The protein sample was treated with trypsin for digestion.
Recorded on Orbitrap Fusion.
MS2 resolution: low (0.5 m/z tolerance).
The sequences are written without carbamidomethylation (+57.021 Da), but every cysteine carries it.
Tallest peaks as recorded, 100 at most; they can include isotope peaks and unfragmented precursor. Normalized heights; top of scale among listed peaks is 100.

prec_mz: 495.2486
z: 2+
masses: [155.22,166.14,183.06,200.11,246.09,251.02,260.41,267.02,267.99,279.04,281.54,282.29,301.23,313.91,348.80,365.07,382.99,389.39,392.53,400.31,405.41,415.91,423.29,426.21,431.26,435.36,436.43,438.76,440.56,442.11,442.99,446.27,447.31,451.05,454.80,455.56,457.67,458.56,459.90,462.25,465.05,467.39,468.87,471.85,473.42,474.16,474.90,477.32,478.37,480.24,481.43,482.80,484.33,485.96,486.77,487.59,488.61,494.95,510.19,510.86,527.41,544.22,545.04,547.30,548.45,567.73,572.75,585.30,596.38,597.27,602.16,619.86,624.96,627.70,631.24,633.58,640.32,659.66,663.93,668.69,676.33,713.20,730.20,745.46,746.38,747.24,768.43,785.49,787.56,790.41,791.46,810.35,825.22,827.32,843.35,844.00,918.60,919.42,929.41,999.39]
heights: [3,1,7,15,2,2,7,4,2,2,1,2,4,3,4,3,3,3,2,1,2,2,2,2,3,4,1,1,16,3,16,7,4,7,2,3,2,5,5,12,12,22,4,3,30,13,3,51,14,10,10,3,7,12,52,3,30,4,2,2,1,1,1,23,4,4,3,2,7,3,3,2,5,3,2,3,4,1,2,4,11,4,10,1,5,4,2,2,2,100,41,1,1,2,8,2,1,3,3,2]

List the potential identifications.
AQNETGEIK (0.99)

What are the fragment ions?
446.27 y4, 547.30 y5, 676.33 y6, 790.41 y7, 200.11 b2, 730.20 b7, 843.35 b8, 183.06 b2-NH3, 713.20 b7-NH3, 548.45 y5 iso1, 791.46 y7 iso1

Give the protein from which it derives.
Ribulose bisphosphate carboxylase large chain (rbcL, A0A097A054), residues 228 to 236 (other genes whose proteins hold it: 4).

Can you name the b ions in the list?
b2, b7 and b8.

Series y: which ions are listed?
y4, y5, y6 and y7.